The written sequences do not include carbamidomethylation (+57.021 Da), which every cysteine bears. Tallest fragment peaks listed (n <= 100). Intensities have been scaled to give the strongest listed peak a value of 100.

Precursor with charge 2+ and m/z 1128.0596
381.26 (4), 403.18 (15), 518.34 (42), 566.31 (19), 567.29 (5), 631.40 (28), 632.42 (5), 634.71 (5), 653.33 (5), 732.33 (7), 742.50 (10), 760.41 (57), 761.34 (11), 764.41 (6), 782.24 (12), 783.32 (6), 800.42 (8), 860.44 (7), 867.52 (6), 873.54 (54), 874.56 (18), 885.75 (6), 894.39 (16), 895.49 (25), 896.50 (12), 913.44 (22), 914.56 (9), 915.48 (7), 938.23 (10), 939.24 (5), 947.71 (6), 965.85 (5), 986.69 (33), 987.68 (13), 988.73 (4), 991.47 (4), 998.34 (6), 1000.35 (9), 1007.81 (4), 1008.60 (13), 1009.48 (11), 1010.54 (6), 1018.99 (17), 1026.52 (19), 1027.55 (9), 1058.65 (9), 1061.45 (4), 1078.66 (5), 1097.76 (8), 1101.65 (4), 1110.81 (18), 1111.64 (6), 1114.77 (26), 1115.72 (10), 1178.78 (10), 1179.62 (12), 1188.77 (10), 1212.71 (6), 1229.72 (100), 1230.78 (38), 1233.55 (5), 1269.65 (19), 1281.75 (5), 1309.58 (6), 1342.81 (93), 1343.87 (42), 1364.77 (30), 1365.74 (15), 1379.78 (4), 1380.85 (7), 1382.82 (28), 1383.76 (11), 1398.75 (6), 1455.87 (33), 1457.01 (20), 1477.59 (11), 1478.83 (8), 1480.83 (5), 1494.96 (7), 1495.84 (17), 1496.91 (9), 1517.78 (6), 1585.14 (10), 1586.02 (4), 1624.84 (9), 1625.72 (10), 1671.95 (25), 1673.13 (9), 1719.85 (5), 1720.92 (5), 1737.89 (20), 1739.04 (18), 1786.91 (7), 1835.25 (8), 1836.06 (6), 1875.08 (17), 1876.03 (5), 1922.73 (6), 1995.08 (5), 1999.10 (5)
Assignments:
m/z 518.34: y5
m/z 631.40: y6 +L
m/z 760.41: y7 +E
m/z 873.54: y8 +I
m/z 986.69: y9 +I
m/z 1114.77: y10 +Q
m/z 1229.72: y11 +D
m/z 1342.81: y12 +I
m/z 1455.87: y13 +I
m/z 1671.95: y15 +SE
m/z 800.42: b6
m/z 913.44: b7 +I
m/z 1026.52: b8 +I
m/z 1269.65: b10 +DQ
m/z 1382.82: b11 +I
m/z 1495.84: b12 +I
m/z 1624.84: b13 +E
m/z 1737.89: b14 +L
m/z 742.50: y7-H2O
m/z 1212.71: y11-NH3
m/z 403.18: b3-H2O
m/z 566.31: b4-H2O
m/z 653.33: b5-H2O
m/z 782.24: b6-H2O
m/z 895.49: b7-H2O
m/z 1008.60: b8-H2O
m/z 1364.77: b11-H2O
m/z 1719.85: b14-H2O
m/z 632.42: y6 iso1
m/z 761.34: y7 iso1
m/z 874.56: y8 iso1
m/z 914.56: b7 iso1
m/z 987.68: y9 iso1
m/z 1027.55: b8 iso1
m/z 1115.72: y10 iso1
m/z 1230.78: y11 iso1
m/z 1343.87: y12 iso1
m/z 1383.76: b11 iso1
m/z 1457.01: y13 iso1
m/z 1496.91: b12 iso1
m/z 1625.72: b13 iso1
m/z 1673.13: y15 iso1
m/z 1739.04: b14 iso1
Proposed sequence: EQYYSEIIDQIIELGQADK 99%
Modified residues: none | Mass error: +1.8 ppm | Share of listed intensity explained: 70% | Bonds covered: 10 of 18 | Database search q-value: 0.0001 | From protein: Fructose-1,6-bisphosphatase class 3 (fbp, Q45597) | Protein positions: 158-176 | Protein's organism: Bacillus subtilis | Precursor neutral mass: 2254.105 Da

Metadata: Source organism: Bacillus subtilis subsp. subtilis str. 168. Sample details: strain: 168 trp+; material: cells; extract: trypsin digest; method: LTQ Orbitrap Elite, CID. Proteins were cut into peptides with trypsin. Ion dissociation was performed by CID. Fragment tolerance: 0.5 m/z.